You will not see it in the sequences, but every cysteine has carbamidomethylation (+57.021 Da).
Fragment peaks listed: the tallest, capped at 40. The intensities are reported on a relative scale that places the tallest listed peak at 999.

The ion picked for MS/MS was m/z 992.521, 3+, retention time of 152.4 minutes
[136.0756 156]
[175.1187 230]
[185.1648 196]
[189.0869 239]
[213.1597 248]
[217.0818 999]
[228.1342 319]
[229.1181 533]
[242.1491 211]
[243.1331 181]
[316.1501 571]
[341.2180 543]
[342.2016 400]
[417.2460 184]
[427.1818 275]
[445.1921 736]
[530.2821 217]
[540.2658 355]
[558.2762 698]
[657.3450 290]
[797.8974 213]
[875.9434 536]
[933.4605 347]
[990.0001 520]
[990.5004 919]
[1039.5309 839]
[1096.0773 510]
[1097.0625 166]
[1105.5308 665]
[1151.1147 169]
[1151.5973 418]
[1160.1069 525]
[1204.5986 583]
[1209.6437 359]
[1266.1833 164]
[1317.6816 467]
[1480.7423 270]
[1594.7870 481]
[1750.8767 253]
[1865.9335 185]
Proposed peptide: SEVELVQIVIDGVNYLVDCEK[Formyl]KLER [55%] or SEVELVQIVIDGVNYLVDCEKK[Formyl]LER [30%]
The doubt is over which residue is modified.
Source protein: Creatine kinase S-type, mitochondrial (Ckmt2, Q6P8J7); Taxon: Mus musculus; Observed mass: 2974.541 Da
Matched peaks, assuming the first:
136.0756: imm Y
175.1187: y1
185.1648: LV-CO internal
189.0869: a2
213.1597: LV internal
217.0818: b2
228.1342: VQ internal
229.1181: EV internal
242.1491: QI internal
243.1331: EL internal
316.1501: b3
341.2180: LVQ internal
342.2016: VEL internal
417.2460: y3
427.1818: b4-H2O
445.1921: b4
530.2821: a5
540.2658: b5-H2O
558.2762: b5
657.3450: b6
797.8974: y12 2+
875.9434: y14 2+
933.4605: y15 2+
990.0001: y16 2+
990.5004: y7
1039.5309: y17 2+
1096.0773: y18 2+
1105.5308: y8
1151.5973: y19-NH3 2+
1160.1069: y19 2+
1204.5986: y9
1209.6437: y20 2+
1266.1833: y21 2+
1317.6816: y10
1480.7423: y11
1594.7870: y12
1750.8767: y14

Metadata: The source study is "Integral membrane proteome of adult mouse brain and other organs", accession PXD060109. Organism: Mus musculus. Recorded for this sample: genotype: wild type; material: heart; extract: integral membrane fraction (carbonate-extracted); time: adult. The enzyme used for digestion was trypsin.